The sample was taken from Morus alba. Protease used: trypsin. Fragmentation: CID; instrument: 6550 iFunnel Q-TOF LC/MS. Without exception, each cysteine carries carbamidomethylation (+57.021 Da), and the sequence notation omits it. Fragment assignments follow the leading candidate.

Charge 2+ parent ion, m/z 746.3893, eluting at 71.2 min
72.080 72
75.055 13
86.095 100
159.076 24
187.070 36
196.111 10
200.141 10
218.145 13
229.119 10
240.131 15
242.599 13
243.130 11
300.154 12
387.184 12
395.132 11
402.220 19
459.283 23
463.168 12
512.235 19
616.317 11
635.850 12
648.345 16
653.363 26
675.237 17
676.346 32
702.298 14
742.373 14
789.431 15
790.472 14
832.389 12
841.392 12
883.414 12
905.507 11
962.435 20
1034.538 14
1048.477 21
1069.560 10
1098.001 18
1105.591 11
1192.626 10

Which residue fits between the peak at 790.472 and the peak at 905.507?
Delta = 115.035; match: aspartate (D) (residue mass 115.027).

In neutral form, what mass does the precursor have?
1490.764 Da, where the mass equals 2 times (m/z − 1.00728).

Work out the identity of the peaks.
86.10 immonium L/I | 159.08 a2 | 187.07 b2 | 218.15 y2 | 300.15 b3 | 387.18 b4 | 459.28 y4 | 653.36 y12 2+ | 702.30 b7 | 790.47 y7 | 905.51 y8 | 1034.54 y9 | 1105.59 y10 | 1192.63 y11

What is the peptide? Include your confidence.
GQ[Deamidated]LSAEDFAIQLAK - 98%

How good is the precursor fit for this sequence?
Calc. m/z 746.3881, error +1.6 ppm.

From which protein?
Uricase (L484_012597, W9QVV0, Morus notabilis), residues 78 to 91.

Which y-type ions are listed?
y2, y4, y7, y8, y9, y10, y11 and y12.

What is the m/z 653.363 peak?
The peak at m/z 653.363 is y12 2+: the last 12 residues (LSAEDFAIQLAK), charge 2+.